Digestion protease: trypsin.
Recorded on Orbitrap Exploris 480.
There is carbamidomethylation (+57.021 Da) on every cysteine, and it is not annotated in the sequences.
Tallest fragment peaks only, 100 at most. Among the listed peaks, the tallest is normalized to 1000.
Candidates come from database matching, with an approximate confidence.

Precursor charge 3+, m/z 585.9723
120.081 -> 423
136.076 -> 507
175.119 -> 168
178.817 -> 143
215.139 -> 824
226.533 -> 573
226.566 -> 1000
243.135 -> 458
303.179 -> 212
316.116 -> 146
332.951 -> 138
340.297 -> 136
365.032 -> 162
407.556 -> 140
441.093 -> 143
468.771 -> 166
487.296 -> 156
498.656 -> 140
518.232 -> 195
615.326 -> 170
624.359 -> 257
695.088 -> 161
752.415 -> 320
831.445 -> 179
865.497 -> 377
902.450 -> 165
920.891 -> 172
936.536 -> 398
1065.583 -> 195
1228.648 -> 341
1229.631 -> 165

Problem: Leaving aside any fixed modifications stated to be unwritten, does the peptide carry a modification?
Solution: None to report.

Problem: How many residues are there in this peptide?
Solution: 16 residues in total.

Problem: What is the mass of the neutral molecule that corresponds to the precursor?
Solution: It comes to 1754.895 Da, via (m/z − 1.00728) × 3.

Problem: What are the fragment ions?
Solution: 175.119 y1 +R; 303.179 y3 +GA; 487.296 y5 +AI; 624.359 y6 +H; 752.415 y7 +Q; 865.497 y8 +L; 936.536 y9 +A; 468.771 y9^2; 1065.583 y10 +E; 1228.648 y11 +Y; 243.135 b2 +IE; 215.139 a2; 316.116 int EAD; 136.076 imm(Y)

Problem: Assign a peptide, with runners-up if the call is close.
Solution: IEADVYEALQHAIGAR
Conf.: very high, 99%